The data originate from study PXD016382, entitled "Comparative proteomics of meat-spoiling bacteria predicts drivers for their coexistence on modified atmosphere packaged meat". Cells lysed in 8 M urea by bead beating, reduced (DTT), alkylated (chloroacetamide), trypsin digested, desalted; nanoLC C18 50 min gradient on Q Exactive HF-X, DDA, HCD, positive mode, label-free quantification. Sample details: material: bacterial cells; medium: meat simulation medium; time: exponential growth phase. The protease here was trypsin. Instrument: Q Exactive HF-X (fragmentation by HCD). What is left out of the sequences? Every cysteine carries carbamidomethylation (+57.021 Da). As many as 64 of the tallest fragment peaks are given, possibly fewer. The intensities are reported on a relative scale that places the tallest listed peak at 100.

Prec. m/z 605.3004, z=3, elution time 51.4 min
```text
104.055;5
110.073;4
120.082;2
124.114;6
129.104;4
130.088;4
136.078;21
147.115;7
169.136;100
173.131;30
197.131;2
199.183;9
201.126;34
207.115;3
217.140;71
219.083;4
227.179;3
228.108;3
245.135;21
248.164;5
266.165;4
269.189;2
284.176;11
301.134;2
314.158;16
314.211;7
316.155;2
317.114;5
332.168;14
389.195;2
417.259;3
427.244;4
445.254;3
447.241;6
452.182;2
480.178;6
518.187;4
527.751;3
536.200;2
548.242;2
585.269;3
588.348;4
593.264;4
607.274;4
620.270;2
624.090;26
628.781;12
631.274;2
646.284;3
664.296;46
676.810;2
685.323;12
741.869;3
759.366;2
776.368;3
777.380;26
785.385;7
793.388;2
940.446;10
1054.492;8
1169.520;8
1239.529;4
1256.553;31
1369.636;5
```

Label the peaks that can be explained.
147.12: y1+ +K
284.18: y2+ +H
447.24: y3+ +Y
607.27: y4+ +C
664.30: y5+ +G
777.38: y6+ +I
389.20: y6++
940.45: y7+ +Y
1054.49: y8+ +N
527.75: y8++
1169.52: y9+ +D
585.27: y9++
1256.55: y10+ +S
628.78: y10++
1369.64: y11+ +I
685.32: y11++
741.87: y12++ +L
785.39: y13++ +S
245.14: b2+ +LM
332.17: b3+ +S
445.25: b4+ +L
129.10: y1-H2O+
130.09: y1-NH3+
266.17: y2-H2O+
1239.53: y10-NH3+
620.27: y10-NH3++
676.81: y11-NH3++
314.16: b3-H2O+
427.24: b4-H2O+
217.14: a2+
417.26: a4+
173.13: int. SL-CO
199.18: int. LI-CO
201.13: int. SL
219.08: int. MS
227.18: int. LI
301.13: int. YH
314.21: int. SLI
316.16: int. ISD
317.11: int. SDN
480.18: int. SDNY
518.19: int. GCYH
104.06: imm M
110.07: imm H
136.08: imm Y

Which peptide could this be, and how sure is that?
1. LMSLISDNYIGCYHK: secure

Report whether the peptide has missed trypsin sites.
Zero.